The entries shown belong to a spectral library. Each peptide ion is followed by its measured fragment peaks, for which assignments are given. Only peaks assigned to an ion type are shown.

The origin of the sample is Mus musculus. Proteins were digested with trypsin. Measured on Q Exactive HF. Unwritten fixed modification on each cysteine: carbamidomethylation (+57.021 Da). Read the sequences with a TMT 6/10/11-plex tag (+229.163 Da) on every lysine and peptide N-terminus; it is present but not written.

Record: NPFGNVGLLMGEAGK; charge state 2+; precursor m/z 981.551
120.081	40	immonium F
172.072	13	int GN
217.134	83	int PF-CO
230.170	999	whole tag
245.129	49	int PF
271.141	20	int GNV
284.197	19	int GLL
302.150	44	int PFG
316.218	273	a1
319.140	12	int FGN
344.213	679	b1
376.276	162	y1
416.193	97	int PFGN
433.298	216	y2
441.267	91	b2
504.335	225	y3
515.262	48	int PFGNV
560.340	98	a3
571.308	24	b3-NH3
588.336	90	b3
615.368	19	y4-H2O
633.378	60	y4
645.356	75	b4
690.399	236	y5
731.405	60	a5
742.376	18	b5-NH3
759.400	220	b5
821.440	167	y6
830.474	49	a6
858.470	74	b6
898.463	19	b7-NH3
915.491	123	b7
934.525	121	y7
973.040	13	parent-NH3++
973.539	19	parent-NH3++ isotope
1000.579	36	a8
1011.551	11	b8-NH3
1028.575	74	b8
1047.609	30	y8
1104.630	121	y9
1141.660	29	b9
1142.660	34	b9 isotope
1203.697	28	y10
1317.734	12	y11
1374.764	22	y12
1375.769	25	y12 isotope
1618.889	20	y14
1619.889	28	y14 isotope
Chance of being right: 0.99